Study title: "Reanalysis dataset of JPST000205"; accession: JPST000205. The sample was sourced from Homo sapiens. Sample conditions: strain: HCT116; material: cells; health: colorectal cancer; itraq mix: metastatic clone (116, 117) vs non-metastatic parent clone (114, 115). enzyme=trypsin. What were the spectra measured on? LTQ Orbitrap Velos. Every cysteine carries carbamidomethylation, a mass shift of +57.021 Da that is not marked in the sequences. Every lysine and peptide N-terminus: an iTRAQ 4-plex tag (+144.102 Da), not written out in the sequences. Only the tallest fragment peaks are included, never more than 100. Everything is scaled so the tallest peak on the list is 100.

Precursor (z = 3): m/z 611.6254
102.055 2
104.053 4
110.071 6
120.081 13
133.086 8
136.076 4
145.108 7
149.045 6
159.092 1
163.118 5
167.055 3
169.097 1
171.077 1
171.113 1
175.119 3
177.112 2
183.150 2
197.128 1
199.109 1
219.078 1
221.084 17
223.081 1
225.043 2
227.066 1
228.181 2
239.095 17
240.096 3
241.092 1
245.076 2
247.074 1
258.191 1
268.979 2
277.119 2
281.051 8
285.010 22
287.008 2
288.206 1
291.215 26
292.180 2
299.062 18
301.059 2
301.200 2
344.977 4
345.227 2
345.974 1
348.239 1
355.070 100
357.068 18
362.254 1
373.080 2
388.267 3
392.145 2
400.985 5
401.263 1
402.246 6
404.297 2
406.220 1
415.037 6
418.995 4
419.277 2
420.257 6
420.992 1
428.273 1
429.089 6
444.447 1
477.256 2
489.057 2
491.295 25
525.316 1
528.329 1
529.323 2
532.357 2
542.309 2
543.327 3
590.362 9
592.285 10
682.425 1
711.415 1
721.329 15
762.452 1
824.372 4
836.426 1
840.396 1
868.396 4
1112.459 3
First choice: FNADEFEDMVAEK, 0.99
PTMs: only the fixed ones
Monoisotopic mass: 1831.8542 Da
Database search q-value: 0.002
Precursor neutral mass: 1831.854 Da
Assigned peaks:
| m/z | ion |
|---|---|
| 291.215 | y1 |
| 420.257 | y2 |
| 491.295 | y3 |
| 590.362 | y4 |
| 836.426 | y6 |
| 292.180 | b1 |
| 406.220 | b2 |
| 477.256 | b3 |
| 592.285 | b4 |
| 721.329 | b5 |
| 868.396 | b6 |
| 1112.459 | b8 |
| 402.246 | y2-H2O |
| 840.396 | a6 |
| 392.145 | int(DEF) |
| 102.055 | E immonium |
| 104.053 | M immonium |
| 120.081 | F immonium |
| 145.108 | tag ion |